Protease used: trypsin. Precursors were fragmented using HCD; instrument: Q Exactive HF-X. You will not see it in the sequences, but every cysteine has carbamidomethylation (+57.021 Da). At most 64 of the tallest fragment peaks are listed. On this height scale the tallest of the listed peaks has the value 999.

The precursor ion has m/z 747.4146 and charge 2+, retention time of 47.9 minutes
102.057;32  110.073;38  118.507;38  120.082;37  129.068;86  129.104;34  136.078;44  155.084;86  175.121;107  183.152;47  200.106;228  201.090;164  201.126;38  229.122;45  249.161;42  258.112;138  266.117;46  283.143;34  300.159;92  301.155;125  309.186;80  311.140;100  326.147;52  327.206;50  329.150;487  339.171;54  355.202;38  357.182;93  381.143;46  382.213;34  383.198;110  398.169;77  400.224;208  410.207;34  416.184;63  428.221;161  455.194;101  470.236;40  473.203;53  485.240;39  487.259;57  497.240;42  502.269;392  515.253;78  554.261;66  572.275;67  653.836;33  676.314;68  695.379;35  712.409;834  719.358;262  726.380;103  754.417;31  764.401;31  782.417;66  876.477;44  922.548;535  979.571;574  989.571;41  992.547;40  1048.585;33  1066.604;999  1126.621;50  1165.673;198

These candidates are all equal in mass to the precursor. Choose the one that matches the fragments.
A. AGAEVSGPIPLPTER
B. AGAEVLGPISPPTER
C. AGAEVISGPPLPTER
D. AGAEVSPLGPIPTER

AGAEVSGPIPLPTER, candidate A. Matching the b and y ions to the spectrum gives 15 for A, 11 for B, 11 for C and 13 for D.

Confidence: confident
Fragment matches: y10 (1066.604), y6 (712.409), y9 (979.571), y8 (922.548), b4 (329.150), y4 (502.269), b3 (200.106), a5 (400.224), y11 (1165.673), int. AE (201.090), b5 (428.221), int. GAE (258.112), a4 (301.155), y1 (175.121), b4-18 (311.140), int. GAEV (357.182), int. AEV (300.159), b2 (129.068), int. GP (155.084), b6 (515.253), b7 (572.275), b9 (782.417), b7-18 (554.261), a6 (487.259), int. EV (229.122), b6-18 (497.240), b11 (992.547), y4-17 (485.240), int. SGPI (355.202), int. EV-28 (201.126), y6-17 (695.379), b5-18 (410.207), y10-18 (1048.585), imm. E (102.057), a9 (754.417), b9-18 (764.401)